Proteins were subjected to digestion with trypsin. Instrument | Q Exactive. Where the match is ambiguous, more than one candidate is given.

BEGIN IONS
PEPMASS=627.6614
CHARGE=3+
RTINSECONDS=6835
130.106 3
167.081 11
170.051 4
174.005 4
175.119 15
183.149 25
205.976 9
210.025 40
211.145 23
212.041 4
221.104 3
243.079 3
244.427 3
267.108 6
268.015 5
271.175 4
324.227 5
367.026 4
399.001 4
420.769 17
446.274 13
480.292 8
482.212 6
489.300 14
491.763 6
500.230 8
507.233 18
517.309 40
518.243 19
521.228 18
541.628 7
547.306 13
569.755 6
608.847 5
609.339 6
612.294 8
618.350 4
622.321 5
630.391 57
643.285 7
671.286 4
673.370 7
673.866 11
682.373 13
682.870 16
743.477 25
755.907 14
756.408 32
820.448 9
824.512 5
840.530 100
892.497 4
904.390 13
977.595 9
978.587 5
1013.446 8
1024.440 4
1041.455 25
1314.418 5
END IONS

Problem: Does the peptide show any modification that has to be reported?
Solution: Yes (cyclisation to pyroglutamate on the N-terminus).

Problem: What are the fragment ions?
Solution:
- y1, 175.119
- y4, 446.274
- y5, 517.309
- y6, 630.391
- y7, 743.477
- y8, 840.530
- y8(2+), 420.769
- y9, 977.595
- y9(2+), 489.300
- y12(2+), 682.373
- y13(2+), 755.907
- b2, 243.079
- b4, 518.243
- b7, 904.390
- b8, 1041.455
- b8(2+), 521.228
- b9(2+), 569.755
- y2-17, 271.175
- y9-18(2+), 480.292
- y11-18(2+), 608.847
- y11-17(2+), 609.339
- y12-18(2+), 673.370
- y12-17(2+), 673.866
- b4-18, 500.230
- internal-PL-28, 183.149
- internal-PL, 211.145
- internal-EH, 267.108
- internal-PLL, 324.227
- y12(2+) M+1, 682.870

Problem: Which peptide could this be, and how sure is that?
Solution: (-17.03)-QMKFEQEHPLLASALR (confidence 0.99)

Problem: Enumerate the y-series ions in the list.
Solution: y1, y4, y5, y6, y7, y8, y9, y12 and y13.

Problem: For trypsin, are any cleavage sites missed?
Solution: Yes, 1; the enzyme did not cut after K3.